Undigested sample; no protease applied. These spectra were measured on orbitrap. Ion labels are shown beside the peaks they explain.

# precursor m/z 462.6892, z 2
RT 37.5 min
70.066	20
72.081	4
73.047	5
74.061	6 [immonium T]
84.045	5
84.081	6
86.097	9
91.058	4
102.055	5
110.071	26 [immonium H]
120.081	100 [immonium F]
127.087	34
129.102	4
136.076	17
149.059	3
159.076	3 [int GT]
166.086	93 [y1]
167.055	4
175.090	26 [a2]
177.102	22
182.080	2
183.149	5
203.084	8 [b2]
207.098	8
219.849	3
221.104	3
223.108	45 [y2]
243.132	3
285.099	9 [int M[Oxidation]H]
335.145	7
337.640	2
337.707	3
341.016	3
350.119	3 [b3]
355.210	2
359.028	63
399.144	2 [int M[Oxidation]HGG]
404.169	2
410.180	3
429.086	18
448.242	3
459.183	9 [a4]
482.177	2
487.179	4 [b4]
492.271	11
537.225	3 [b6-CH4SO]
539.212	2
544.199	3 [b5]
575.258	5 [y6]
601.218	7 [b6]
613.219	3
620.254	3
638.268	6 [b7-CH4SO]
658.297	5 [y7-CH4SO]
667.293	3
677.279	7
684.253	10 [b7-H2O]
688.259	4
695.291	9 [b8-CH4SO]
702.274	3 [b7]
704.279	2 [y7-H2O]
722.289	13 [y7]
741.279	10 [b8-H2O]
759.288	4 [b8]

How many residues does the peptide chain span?
Residues: 9.

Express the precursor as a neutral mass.
Taking the proton mass 1.00728 off the m/z and then multiplying by 2 gives 923.364 Da.

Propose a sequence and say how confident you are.
AMM[Oxidation]HGGTGF
Certainty: firm

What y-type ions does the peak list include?
y1, y2, y6 and y7.

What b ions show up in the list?
b2, b3, b4, b5, b6, b7 and b8.

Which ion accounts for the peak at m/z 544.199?
The ion at m/z 544.199 is b5, corresponding to the first 5 residues (AMMHG), charge 1+.